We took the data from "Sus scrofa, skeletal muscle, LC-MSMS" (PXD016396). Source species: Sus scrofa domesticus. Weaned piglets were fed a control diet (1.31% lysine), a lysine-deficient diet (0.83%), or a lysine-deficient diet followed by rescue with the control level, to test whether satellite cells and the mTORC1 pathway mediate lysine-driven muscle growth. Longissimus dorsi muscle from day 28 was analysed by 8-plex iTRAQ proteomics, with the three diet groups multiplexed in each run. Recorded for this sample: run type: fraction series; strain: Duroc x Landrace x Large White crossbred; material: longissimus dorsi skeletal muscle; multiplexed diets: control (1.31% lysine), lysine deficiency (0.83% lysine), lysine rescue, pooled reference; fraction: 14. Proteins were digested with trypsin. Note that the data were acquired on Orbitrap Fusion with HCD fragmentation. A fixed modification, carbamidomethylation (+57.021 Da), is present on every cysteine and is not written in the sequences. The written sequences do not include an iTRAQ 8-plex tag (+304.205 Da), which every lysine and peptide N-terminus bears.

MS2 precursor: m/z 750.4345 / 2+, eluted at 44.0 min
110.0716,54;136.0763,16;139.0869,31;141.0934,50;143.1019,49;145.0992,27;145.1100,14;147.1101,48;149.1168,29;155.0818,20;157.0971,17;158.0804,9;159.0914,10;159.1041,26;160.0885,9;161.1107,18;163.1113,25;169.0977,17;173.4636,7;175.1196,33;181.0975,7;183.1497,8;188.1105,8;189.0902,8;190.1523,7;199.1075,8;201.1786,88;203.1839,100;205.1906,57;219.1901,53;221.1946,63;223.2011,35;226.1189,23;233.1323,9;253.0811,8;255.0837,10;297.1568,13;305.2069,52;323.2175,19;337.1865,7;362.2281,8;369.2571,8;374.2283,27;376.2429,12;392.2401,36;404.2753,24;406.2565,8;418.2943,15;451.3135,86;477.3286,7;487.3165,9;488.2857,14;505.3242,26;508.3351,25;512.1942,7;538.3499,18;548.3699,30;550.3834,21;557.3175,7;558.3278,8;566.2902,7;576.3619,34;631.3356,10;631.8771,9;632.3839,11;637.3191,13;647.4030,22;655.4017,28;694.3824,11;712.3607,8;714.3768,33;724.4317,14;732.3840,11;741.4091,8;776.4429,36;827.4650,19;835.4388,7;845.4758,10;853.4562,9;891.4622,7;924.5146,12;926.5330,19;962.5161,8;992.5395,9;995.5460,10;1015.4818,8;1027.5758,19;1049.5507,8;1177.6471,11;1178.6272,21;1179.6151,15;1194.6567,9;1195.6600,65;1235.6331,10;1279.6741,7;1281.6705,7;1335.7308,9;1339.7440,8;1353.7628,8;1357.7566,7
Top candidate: SLAAEWSK (0.99)
PTMs: only the fixed ones
Precursor error: -4.0 ppm
Share of listed intensity explained: 18%
Measured neutral mass: 1498.854 Da
Peak labels:
* 159.0914 = W immonium
* 392.2401 = b1
* 451.3135 = y1
* 477.3286 = a2
* 487.3165 = b2-H2O
* 505.3242 = b2
* 538.3499 = y2
* 548.3699 = a3
* 576.3619 = b3
* 647.4030 = b4
* 724.4317 = y3
* 776.4429 = b5
* 853.4562 = y4
* 924.5146 = y5
* 962.5161 = b6
* 995.5460 = y6
* 1049.5507 = b7